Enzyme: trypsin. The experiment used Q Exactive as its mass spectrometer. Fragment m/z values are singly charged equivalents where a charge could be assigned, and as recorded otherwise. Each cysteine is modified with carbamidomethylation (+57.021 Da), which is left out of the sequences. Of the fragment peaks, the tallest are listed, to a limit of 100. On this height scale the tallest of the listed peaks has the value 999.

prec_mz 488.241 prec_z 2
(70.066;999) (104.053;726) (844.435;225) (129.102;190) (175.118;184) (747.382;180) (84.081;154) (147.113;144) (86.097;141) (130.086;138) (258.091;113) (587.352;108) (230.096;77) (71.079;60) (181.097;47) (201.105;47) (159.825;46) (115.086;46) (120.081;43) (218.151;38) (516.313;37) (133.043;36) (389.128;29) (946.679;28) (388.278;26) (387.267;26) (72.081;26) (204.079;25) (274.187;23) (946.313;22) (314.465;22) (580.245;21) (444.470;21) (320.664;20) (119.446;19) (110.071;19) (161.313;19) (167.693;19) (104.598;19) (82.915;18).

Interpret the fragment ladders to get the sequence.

The precursor ion at m/z 488.241 carries charge 2+, so its neutral mass is 974.467 Da.

y series, C-terminal residue first, counted from water plus a proton (19.018):
y1 175.118: +156.100 = R
y2 274.187: +99.069 = V
y3 387.267: +113.080 = L/I
y4 516.313: +129.046 = E
y5 587.352: +71.039 = A
y6 747.382: +160.030 = C(+57.02)
y7 844.435: +97.053 = P
Last y -> MH+ (whole peptide): 131.04 = M

The peptide in the match is MPCAELVR, at 974.468 Da by calculation. Telling L from I takes more than these masses.

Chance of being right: 0.99
Interpreted peaks: {"70.07": "imm(P)", "72.08": "imm(V)", "86.10": "imm(L/I)", "104.05": "imm(M)", "133.04": "imm(C(cam))", "175.12": "y1", "201.11": "a2", "230.10": "int. PC-28", "258.09": "int. PC", "274.19": "y2", "387.27": "y3", "389.13": "b3", "516.31": "y4", "587.35": "y5", "747.38": "y6", "844.44": "y7"}